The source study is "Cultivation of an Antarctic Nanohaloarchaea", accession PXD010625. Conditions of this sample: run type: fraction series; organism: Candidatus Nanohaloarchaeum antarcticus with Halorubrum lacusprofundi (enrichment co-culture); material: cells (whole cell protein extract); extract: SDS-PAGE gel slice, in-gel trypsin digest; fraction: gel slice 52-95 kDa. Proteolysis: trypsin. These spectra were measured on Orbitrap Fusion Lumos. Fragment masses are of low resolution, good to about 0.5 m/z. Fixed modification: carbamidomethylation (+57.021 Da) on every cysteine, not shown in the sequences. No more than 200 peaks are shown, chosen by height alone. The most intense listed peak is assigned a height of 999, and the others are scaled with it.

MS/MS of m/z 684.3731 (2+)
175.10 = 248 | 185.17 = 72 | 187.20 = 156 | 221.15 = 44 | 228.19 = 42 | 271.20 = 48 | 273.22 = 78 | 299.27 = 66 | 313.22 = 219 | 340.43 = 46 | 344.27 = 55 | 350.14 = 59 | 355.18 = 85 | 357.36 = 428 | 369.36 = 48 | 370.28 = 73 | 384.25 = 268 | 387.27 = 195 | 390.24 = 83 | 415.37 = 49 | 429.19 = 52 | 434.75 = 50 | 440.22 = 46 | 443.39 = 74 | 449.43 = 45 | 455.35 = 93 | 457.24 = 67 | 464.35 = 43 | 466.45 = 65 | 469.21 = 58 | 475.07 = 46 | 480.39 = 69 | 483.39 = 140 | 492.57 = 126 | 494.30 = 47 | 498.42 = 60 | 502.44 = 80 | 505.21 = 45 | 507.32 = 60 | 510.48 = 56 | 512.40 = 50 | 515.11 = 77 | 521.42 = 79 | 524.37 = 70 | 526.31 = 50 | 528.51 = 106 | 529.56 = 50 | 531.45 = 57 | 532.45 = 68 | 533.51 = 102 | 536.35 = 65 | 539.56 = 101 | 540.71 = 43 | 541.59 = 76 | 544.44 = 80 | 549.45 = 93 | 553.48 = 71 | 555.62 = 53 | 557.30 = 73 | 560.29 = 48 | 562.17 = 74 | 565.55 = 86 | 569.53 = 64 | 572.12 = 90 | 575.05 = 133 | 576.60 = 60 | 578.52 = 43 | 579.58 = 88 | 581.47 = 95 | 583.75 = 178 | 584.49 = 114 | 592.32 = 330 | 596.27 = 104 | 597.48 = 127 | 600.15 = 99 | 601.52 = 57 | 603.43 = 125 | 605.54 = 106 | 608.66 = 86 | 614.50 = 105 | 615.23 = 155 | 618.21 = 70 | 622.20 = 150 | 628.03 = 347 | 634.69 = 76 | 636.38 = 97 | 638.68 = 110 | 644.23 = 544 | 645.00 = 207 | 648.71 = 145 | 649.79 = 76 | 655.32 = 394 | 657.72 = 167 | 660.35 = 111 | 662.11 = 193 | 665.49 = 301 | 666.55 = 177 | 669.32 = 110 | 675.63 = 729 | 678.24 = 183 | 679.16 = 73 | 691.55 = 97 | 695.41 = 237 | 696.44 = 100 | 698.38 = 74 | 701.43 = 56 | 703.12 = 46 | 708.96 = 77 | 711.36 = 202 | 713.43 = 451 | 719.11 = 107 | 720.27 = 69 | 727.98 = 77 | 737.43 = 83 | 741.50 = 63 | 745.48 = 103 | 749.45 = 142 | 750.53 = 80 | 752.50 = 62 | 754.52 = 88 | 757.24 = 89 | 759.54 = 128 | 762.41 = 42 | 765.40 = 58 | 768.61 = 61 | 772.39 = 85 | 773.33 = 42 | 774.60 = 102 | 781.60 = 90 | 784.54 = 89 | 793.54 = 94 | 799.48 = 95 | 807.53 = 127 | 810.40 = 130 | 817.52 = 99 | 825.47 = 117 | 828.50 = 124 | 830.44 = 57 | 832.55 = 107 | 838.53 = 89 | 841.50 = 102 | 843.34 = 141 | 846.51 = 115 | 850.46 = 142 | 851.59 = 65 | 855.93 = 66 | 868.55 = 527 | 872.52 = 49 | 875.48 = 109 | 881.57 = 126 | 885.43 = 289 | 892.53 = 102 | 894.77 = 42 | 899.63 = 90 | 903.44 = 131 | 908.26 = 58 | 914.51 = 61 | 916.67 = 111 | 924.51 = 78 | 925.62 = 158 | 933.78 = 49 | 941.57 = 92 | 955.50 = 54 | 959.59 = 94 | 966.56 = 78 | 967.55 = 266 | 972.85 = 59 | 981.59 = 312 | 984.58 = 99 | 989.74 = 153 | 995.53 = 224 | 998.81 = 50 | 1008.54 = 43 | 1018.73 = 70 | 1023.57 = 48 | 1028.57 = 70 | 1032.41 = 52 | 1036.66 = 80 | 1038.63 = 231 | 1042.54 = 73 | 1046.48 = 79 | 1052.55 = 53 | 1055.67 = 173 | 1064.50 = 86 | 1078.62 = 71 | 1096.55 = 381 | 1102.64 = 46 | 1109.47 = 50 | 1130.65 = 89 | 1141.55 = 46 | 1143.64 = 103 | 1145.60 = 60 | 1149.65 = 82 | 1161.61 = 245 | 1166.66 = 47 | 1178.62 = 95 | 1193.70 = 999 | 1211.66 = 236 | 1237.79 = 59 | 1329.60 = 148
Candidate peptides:
* LAQAVGDVARPDR: very strong, 99%
PTMs: none | Elemental formula: C57H98N20O19 | Error: -0.0 ppm | Matched intensity: 31% | Cleavages seen: 12 of 12 | Neutral mass: 1366.732 Da
Marked peaks: 175.10 y1, 185.17 b2, 313.22 b3, 357.36 y6(2+), 384.25 b4, 387.27 y3, 455.35 a5, 483.39 b5, 526.31 y4-17, 528.51 y10(2+), 592.32 y11(2+), 614.50 y5, 628.03 y12(2+), 655.32 b7, 675.63 parent-18(2+), 695.41 y6-18, 713.43 y6, 737.43 b8-17, 754.52 b8, 810.40 y7-18, 825.47 b9, 828.50 y7, 885.43 y8, 966.56 y9-18, 967.55 y9-17, 981.59 b10, 984.58 y9, 1055.67 y10, 1078.62 b11, 1166.66 y11-17, 1193.70 b12